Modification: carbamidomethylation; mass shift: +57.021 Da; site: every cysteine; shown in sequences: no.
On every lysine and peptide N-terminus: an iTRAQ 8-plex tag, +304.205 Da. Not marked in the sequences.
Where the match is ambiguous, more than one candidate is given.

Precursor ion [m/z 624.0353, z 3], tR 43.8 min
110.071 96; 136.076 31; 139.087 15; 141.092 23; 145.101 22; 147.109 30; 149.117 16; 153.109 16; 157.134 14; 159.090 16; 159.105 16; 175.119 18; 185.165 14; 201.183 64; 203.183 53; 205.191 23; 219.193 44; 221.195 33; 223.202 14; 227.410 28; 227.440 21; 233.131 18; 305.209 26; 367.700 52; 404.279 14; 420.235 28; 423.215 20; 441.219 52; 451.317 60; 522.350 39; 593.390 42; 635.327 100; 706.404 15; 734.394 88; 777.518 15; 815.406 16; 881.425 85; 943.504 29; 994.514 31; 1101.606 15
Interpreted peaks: y1 +K at 451.317, y2 +A at 522.350, y3 +A at 593.390, y5 +AL at 777.518, b1 +D at 420.235, b3 +TN at 635.327, b4 +V at 734.394, b5 +M[+15.9949] at 881.425, b6 +L at 994.514, a4 at 706.404, intact tag at 305.209
Leading candidate: DTNVM[+15.9949]LVALAAK
Certainty: 99%
Close rivals: none in contention
Molecular formula: C68[13C]14H144N20[15N]2O24S
Theoretical neutral mass: 1869.0855 Da
Precursor mass error: -0.8 ppm
Matched intensity: 39%
Bonds covered: 9 of 11
Species: Capra hircus
Stretches of unproven order: T2-N3, A8-L9

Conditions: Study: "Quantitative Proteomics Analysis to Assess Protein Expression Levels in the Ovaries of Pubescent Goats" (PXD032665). Organism(s): Capra hircus. Sample conditions: strain: Anhui white goat; material: ovary; itraq mix: prepubertal and pubertal ovaries. Proteolysis: trypsin. MS/MS acquired on Q Exactive HF.